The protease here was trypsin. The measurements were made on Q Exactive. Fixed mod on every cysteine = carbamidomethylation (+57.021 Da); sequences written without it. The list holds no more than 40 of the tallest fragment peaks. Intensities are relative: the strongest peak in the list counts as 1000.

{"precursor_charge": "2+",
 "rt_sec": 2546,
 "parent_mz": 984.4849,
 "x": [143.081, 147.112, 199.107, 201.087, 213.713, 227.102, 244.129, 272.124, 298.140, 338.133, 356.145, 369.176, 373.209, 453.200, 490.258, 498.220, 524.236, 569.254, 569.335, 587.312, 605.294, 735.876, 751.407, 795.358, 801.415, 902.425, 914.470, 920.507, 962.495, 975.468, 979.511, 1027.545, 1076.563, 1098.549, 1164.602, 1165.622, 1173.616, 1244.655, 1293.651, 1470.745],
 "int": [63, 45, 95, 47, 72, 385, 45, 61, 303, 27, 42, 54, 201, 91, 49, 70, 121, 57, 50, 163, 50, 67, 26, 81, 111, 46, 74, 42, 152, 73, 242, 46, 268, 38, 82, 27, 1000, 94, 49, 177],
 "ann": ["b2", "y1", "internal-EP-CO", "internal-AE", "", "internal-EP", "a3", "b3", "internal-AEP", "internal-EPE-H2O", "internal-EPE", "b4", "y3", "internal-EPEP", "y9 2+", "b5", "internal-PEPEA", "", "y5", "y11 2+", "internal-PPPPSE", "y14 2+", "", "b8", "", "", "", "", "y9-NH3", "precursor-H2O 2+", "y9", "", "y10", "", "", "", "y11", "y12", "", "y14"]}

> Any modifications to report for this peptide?
The answer is no.

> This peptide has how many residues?
The peptide is 19 residues long.

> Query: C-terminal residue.
The residue is lysine (K).

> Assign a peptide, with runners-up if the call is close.
AAEPEPEAPPPPSEPVPEK
Confidence: 99%

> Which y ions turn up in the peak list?
y1, y3, y5, y9, y10, y11, y12 and y14.

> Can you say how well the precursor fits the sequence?
m/z calculated: 984.4835. Resulting error: +1.5 ppm.